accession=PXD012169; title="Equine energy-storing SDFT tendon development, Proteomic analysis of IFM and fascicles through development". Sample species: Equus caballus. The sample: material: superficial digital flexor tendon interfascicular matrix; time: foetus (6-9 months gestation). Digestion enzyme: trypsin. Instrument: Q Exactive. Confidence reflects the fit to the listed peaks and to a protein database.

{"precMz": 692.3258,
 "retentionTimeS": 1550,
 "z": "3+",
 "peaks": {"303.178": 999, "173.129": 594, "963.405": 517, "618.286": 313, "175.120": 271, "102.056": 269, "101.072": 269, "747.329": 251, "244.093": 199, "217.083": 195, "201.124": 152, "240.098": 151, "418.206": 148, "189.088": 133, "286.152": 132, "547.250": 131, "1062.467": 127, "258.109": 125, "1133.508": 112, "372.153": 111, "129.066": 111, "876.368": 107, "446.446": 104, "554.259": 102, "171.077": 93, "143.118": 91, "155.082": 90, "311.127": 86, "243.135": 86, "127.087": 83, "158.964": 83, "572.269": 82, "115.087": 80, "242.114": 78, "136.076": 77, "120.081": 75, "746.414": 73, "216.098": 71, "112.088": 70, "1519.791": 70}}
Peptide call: SLNEGAIEQAVSEEAEDQR
Estimated confidence: very strong, 99%
Chemical formula: C83H135N25O37 | Monoisotopic mass: 2073.9451 Da | Mass error: +5.1 ppm | Matched intensity: 84% | Bond coverage: 12 of 18 | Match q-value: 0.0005 | Protein match: Protein 4.1 (EPB41L2, A0A3Q2LMX0) | Protein positions: 929-947 | Protein's organism: Equus caballus | Residues the ladder does not order: S1-L2, N3-A6, I7-Q9
Annotation: 175.120 [y1]; 303.178 [y2]; 418.206 [y3]; 547.250 [y4]; 618.286 [y5]; 747.329 [y6]; 876.368 [y7]; 963.405 [y8]; 1062.467 [y9]; 1133.508 [y10]; 201.124 [b2]; 572.269 [b6]; 286.152 [y2-17]; 554.259 [b6-18]; 173.129 [a2]; 129.066 [int. GA]; 189.088 [int. SE-28]; 216.098 [int. NE-28]; 217.083 [int. SE]; 240.098 [int. EQ-18]; 243.135 [int. IE]; 244.093 [int. NE]; 258.109 [int. EQ]; 372.153 [int. NEGA]; 101.072 [immonium Q]; 102.056 [immonium E]; 112.088 [immonium R-17]